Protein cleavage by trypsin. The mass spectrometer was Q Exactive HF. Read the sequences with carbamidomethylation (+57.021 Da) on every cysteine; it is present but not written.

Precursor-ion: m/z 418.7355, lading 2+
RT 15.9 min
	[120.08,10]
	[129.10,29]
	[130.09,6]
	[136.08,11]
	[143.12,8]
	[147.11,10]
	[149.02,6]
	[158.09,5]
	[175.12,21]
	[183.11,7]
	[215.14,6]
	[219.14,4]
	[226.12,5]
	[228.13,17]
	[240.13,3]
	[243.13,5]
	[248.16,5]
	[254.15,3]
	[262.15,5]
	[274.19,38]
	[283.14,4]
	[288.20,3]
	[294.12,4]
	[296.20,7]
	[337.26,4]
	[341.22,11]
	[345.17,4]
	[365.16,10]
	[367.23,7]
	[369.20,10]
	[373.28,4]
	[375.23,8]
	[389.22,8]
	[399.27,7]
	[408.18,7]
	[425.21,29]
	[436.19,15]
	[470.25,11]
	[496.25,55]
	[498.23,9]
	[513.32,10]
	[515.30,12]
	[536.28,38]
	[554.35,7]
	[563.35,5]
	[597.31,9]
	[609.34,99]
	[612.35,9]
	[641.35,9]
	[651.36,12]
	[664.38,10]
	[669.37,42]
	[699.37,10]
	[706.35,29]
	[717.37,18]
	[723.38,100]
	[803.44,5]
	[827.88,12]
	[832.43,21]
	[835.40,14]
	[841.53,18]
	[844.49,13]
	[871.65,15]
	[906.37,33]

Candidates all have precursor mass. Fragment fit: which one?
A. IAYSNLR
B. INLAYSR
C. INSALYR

Candidate B: INLAYSR.

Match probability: 0.99
Assignments: 175.12 y1 | 262.15 y2 | 425.21 y3 | 496.25 y4 | 609.34 y5 | 723.38 y6 | 228.13 b2 | 341.22 b3 | 158.09 y1-NH3 | 408.18 y3-NH3 | 706.35 y6-NH3 | 136.08 Imm-Y